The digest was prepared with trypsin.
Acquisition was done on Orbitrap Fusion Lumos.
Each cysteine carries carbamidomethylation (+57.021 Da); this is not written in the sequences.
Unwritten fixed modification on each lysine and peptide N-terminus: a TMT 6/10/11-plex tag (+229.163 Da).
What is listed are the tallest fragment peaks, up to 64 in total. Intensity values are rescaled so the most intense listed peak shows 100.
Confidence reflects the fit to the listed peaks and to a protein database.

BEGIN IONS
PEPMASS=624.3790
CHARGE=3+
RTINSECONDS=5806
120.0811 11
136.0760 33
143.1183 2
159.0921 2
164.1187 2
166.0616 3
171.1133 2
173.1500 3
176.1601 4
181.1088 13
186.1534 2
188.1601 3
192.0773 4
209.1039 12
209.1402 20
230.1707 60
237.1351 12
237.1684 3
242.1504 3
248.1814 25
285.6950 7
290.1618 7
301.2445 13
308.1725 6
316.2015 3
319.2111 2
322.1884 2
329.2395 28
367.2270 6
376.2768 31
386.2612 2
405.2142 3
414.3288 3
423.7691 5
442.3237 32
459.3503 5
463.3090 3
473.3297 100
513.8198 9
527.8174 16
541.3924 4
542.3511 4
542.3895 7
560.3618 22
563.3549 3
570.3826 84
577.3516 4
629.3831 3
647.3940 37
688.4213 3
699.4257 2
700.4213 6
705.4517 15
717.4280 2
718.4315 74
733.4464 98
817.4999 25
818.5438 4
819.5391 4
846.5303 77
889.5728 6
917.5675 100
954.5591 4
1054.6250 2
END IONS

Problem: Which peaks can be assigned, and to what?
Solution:
| m/z | ion |
|---|---|
| 376.28 | y(1) +K |
| 473.33 | y(2) +P |
| 237.17 | y(2)^2 |
| 560.36 | y(3) +S |
| 647.39 | y(4) +S |
| 718.43 | y(5) +A |
| 817.50 | y(6) +V |
| 954.56 | y(7) +H |
| 329.24 | b(1) +V |
| 442.32 | b(2) +I |
| 570.38 | b(3) +Q |
| 733.45 | b(4) +Y |
| 846.53 | b(5) +L |
| 917.57 | b(6) +A |
| 1054.63 | b(7) +H |
| 527.82 | b(7)^2 |
| 577.35 | b(8)^2 +V |
| 542.35 | y(3)-H2O |
| 629.38 | y(4)-H2O |
| 700.42 | y(5)-H2O |
| 301.24 | a(1) |
| 414.33 | a(2) |
| 542.39 | a(3) |
| 705.45 | a(4) |
| 889.57 | a(6) |
| 143.12 | internal-VA-CO |
| 171.11 | internal-VA |
| 181.11 | internal-AH-CO |
| 209.10 | internal-AH |
| 209.14 | internal-HV-CO |
| 237.14 | internal-HV |
| 242.15 | internal-IQ |
| 308.17 | internal-AHV |
| 322.19 | internal-LAH |
| 405.21 | internal-IQY |
| 136.08 | immonium Y |
| 230.17 | whole tag |

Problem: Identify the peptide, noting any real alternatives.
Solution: VIQYLAHVASSPK, secure